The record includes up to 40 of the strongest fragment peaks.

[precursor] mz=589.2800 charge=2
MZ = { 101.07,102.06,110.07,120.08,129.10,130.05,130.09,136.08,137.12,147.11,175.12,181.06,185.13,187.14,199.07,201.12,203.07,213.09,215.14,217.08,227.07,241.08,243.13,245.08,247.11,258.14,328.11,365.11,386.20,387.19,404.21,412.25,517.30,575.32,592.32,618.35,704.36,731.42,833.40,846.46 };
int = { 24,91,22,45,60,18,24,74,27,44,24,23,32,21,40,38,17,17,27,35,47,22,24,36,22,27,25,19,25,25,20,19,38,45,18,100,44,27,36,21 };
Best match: EDSN(+0.98)LTLQEK
Estimated confidence: 0.99
Elemental formula: C48H80N12O22 | Precursor error: -4.7 ppm | Bonds covered: 7 of 9 | Protein: Ras GTPase-activating-like protein IQGAP1 (IQGAP1, P46940) | Observed mass: 1176.545 Da
Explained peaks: 147.11 -> y1; 404.21 -> y3; 517.30 -> y4; 618.35 -> y5; 731.42 -> y6; 846.46 -> y7; 245.08 -> b2; 129.10 -> y1-H2O; 130.09 -> y1-NH3; 258.14 -> y2-H2O; 386.20 -> y3-H2O; 387.19 -> y3-NH3; 227.07 -> b2-H2O; 102.06 -> a1; 217.08 -> a2; 187.14 -> int(LT-CO); 203.07 -> int(DS); 215.14 -> int(LT); 101.07 -> imm Q

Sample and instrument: Derived from Homo sapiens. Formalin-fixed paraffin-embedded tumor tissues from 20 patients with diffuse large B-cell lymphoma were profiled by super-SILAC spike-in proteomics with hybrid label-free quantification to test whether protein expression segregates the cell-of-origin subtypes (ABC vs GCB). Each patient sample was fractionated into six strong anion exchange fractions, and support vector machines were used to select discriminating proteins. The sample: material: formalin-fixed paraffin-embedded tumor tissue; clinical group: diffuse large B-cell lymphoma; mixed: patient tumor and super-SILAC cell line standard; extract: tryptic peptides, strong anion exchange fractionation. The sample was digested using trypsin. Fragmentation type: HCD.